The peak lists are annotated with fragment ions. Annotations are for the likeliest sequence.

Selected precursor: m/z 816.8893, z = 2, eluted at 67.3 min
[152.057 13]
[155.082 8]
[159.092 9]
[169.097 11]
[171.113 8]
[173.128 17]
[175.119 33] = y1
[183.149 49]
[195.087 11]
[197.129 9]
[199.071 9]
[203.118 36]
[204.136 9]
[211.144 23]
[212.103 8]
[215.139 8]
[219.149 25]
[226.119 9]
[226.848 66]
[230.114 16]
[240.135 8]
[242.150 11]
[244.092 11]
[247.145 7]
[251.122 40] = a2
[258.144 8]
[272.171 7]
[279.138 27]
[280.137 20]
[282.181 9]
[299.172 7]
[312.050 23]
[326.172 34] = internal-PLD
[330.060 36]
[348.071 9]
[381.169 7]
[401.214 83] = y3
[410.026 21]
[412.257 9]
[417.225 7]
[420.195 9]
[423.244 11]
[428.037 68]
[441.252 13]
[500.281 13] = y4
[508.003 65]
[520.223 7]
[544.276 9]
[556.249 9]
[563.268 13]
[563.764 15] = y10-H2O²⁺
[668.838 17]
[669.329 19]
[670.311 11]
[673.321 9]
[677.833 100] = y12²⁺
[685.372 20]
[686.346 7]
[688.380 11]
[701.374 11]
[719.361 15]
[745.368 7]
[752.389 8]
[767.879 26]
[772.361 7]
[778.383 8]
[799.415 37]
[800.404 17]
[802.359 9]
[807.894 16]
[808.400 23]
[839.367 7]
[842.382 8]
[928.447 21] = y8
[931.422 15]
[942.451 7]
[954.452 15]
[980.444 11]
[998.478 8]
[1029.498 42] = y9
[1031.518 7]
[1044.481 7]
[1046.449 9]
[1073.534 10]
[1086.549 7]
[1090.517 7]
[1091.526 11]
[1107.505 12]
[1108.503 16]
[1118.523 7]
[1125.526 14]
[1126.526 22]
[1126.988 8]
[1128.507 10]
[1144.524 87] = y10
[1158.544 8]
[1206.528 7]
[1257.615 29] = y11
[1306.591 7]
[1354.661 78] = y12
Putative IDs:
* FMPLDTENGQVPER (prob. 99%)
Modifications: none; Monoisotopic mass: 1631.7614 Da; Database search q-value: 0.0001; Organism: Escherichia coli; Measured neutral mass: 1631.764 Da

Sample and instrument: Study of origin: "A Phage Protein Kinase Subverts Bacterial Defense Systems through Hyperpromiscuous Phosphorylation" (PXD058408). The biological source of the sample is Escherichia coli. Sample conditions: material: cells. The protease here was trypsin. For these spectra the fragmentation method was HCD.